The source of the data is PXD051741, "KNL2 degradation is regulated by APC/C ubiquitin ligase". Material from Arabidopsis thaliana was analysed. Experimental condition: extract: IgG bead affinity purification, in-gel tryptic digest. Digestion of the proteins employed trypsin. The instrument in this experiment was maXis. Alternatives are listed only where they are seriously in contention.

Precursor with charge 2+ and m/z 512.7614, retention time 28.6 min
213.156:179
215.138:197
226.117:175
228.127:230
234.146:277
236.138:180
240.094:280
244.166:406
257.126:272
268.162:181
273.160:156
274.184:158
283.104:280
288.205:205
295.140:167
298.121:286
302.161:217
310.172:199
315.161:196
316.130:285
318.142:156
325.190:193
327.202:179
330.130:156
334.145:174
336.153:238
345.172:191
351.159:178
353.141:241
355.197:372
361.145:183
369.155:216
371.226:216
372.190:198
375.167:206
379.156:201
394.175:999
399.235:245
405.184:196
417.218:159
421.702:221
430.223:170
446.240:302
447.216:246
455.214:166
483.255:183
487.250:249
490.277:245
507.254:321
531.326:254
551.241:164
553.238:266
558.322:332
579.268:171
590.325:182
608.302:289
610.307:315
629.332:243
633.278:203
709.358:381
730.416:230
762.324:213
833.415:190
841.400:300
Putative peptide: IAMTTLC(cam)SK 99%
Elemental formula: C42H77N11O14S2; Theoretical neutral mass: 1023.5093 Da; Bonds covered: 5 of 8; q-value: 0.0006
Ion assignments: 234.146 -> y2+; 394.175 -> y3+; 417.218 -> b4+; 447.216 -> y8-H2O++; 507.254 -> y4+; 608.302 -> y5+; 709.358 -> y6+